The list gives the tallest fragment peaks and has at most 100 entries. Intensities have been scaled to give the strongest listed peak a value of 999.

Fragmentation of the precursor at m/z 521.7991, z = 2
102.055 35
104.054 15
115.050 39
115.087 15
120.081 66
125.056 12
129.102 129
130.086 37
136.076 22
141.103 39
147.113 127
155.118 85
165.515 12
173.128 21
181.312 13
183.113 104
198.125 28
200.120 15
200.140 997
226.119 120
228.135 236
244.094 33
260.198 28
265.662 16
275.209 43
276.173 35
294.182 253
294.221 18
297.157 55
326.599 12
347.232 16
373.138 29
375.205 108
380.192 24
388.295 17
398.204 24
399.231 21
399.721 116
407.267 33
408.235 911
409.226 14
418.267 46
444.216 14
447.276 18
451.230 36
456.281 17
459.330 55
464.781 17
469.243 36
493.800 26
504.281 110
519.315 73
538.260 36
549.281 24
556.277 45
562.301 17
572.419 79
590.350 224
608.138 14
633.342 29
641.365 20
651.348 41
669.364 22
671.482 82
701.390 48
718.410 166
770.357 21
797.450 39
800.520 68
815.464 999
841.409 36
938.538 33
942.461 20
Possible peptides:
#1 NIPQATASIK - high
Modifications: none
Chemical formula: C45H79N13O15
Calculated mass: 1041.5819 Da
Error: +1.7 ppm
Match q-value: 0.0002
Protein: D-3-phosphoglycerate dehydrogenase (serA, Q6LWW6)
Organism: Methanococcus maripaludis
Precursor neutral mass: 1041.584 Da
Stretches of unproven order: none
Fragment matches: 147.113: y1+, 260.198: y2+, 347.232: y3+, 418.267: y4+, 519.315: y5+, 590.350: y6+, 718.410: y7+, 815.464: y8+, 408.235: y8++, 464.781: y9++, 228.135: b2+, 129.102: y1-H2O+, 130.086: y1-NH3+, 701.390: y7-NH3+, 797.450: y8-H2O+, 399.231: y8-H2O++, 399.721: y8-NH3++, 200.140: a2+, 198.125: PQ-CO internal, 226.119: PQ internal, 297.157: PQA internal, 398.204: PQAT internal, 469.243: PQATA internal, 556.277: PQATAS internal

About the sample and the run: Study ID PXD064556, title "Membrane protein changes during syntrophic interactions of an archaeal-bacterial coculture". The study's record names Nitratidesulfovibrio vulgaris str. Hildenborough and Methanococcus maripaludis S2. Sample conditions: treatment: monoculture; material: whole cells; medium: CCMA medium, anaerobic, 37 °C; time: stationary phase. Protease for the digest: trypsin. The peptide ions were fragmented by HCD; the mass spectrometer was Orbitrap Exploris 480.